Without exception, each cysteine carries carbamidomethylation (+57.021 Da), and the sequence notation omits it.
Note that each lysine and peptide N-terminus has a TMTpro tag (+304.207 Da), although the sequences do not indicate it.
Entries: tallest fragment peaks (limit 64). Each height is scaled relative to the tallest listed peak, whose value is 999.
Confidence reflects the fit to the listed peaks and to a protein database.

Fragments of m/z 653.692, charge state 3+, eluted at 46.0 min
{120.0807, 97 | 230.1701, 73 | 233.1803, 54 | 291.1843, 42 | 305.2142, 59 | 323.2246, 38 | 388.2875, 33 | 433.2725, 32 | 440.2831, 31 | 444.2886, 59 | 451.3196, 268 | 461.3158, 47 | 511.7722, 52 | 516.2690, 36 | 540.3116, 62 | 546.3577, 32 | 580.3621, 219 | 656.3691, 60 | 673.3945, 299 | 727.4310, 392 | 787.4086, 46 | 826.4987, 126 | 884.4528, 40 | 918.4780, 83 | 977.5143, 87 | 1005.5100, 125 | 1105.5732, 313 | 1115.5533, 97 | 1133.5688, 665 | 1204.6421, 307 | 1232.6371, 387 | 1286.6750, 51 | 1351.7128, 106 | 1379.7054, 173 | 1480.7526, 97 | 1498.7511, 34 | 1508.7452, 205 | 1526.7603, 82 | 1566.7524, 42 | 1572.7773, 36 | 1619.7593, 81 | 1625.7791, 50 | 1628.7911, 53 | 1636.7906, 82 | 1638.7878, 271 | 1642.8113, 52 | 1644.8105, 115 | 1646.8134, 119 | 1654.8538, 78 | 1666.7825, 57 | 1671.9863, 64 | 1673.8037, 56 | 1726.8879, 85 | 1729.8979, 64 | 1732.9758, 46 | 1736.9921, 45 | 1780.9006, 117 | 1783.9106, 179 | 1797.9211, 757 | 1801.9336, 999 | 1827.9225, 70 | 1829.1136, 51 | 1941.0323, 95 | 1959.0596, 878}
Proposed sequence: RPDMNSQVFEK - almost certain
Modifications: only the fixed ones
Molecular formula: C73[13C]14H141N19[15N]4O25S
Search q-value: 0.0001
Precursor neutral mass: 1958.054 Da
Fragment ions:
{120.0807, 97 <immonium F> | 230.1701, 73 <n/a> | 233.1803, 54 <n/a> | 291.1843, 42 <n/a> | 305.2142, 59 <intact tag> | 323.2246, 38 <n/a> | 388.2875, 33 <n/a> | 433.2725, 32 <n/a> | 440.2831, 31 <n/a> | 444.2886, 59 <n/a> | 451.3196, 268 <y1> | 461.3158, 47 <b1> | 511.7722, 52 <n/a> | 516.2690, 36 <n/a> | 540.3116, 62 <n/a> | 546.3577, 32 <n/a> | 580.3621, 219 <y2> | 656.3691, 60 <b3-NH3> | 673.3945, 299 <b3> | 727.4310, 392 <y3> | 787.4086, 46 <b4-NH3> | 826.4987, 126 <y4> | 884.4528, 40 <n/a> | 918.4780, 83 <b5> | 977.5143, 87 <a6> | 1005.5100, 125 <b6> | 1105.5732, 313 <a7> | 1115.5533, 97 <b7-H2O> | 1133.5688, 665 <b7> | 1204.6421, 307 <a8> | 1232.6371, 387 <b8> | 1286.6750, 51 <y8> | 1351.7128, 106 <a9> | 1379.7054, 173 <b9> | 1480.7526, 97 <y10-H2O> | 1498.7511, 34 <y10> | 1508.7452, 205 <b10> | 1526.7603, 82 <n/a> | 1566.7524, 42 <n/a> | 1572.7773, 36 <n/a> | 1619.7593, 81 <n/a> | 1625.7791, 50 <n/a> | 1628.7911, 53 <n/a> | 1636.7906, 82 <n/a> | 1638.7878, 271 <n/a> | 1642.8113, 52 <n/a> | 1644.8105, 115 <n/a> | 1646.8134, 119 <n/a> | 1654.8538, 78 <n/a> | 1666.7825, 57 <n/a> | 1671.9863, 64 <n/a> | 1673.8037, 56 <n/a> | 1726.8879, 85 <n/a> | 1729.8979, 64 <n/a> | 1732.9758, 46 <n/a> | 1736.9921, 45 <n/a> | 1780.9006, 117 <n/a> | 1783.9106, 179 <n/a> | 1797.9211, 757 <n/a> | 1801.9336, 999 <n/a> | 1827.9225, 70 <n/a> | 1829.1136, 51 <n/a> | 1941.0323, 95 <n/a> | 1959.0596, 878 <precursor>}

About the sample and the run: In terms of species, the sample is from Rattus norvegicus. Experimental condition: material: hippocampus; time: aged (70 weeks old at start); tmt mix: ethanol gavage and water gavage rats; fraction: 3. Protein digestion was performed with trypsin. Instrument: Q Exactive HF.